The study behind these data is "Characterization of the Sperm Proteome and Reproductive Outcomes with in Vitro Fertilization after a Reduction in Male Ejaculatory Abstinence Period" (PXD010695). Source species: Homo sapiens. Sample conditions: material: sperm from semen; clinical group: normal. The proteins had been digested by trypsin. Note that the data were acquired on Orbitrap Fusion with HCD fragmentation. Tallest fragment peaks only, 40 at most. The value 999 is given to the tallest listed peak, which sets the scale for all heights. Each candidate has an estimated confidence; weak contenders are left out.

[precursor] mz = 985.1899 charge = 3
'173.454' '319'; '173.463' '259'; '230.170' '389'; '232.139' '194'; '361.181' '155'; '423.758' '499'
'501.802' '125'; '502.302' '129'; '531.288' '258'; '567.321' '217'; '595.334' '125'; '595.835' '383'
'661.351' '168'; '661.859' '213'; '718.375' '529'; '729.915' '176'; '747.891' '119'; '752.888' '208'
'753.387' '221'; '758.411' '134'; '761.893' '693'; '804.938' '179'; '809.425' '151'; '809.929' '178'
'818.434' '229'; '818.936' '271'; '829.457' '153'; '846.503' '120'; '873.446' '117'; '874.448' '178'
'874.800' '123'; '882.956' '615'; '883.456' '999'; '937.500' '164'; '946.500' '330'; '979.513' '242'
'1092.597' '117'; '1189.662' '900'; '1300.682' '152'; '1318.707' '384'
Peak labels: y8 1092.597, y9 1189.662, y9^2 595.334, y10 1318.707, b4 846.503, b4^2 423.758, b6^2 501.802, b7^2 567.321, b8^2 595.835, b9^2 661.351, b10^2 718.375, b11^2 761.893, b12^2 818.434, b13^2 882.956, y10-H2O 1300.682, y14-H2O^2 873.446, b11-H2O^2 752.888, b11-NH3^2 753.387, b12-H2O^2 809.425, b12-NH3^2 809.929, b13-NH3^2 874.448, parent-NH3^3 979.513, cleaved tag 230.170, b6^2 isotope 502.302, b12^2 isotope 818.936, b13^2 isotope 883.456
Peptide: [TMT6plex]-SGK[TMT6plex]DGVMGMNSIEPAK[TMT6plex]ETTTNV (confidence 90%)
PTMs: a TMT 6/10/11-plex tag on the N-terminus, a TMT 6/10/11-plex tag on K3 and a TMT 6/10/11-plex tag on K16; Formula: C116[13C]12H216N29[15N]3O42S2; Error: -0.9 ppm; Explained intensity: 75%; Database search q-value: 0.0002; Protein: Solute carrier family 2, facilitated glucose transporter member 14 (SLC2A14, Q8TDB8); Species: Homo sapiens; Order not shown by the fragments: S1-D4, G5-V6, A15-V22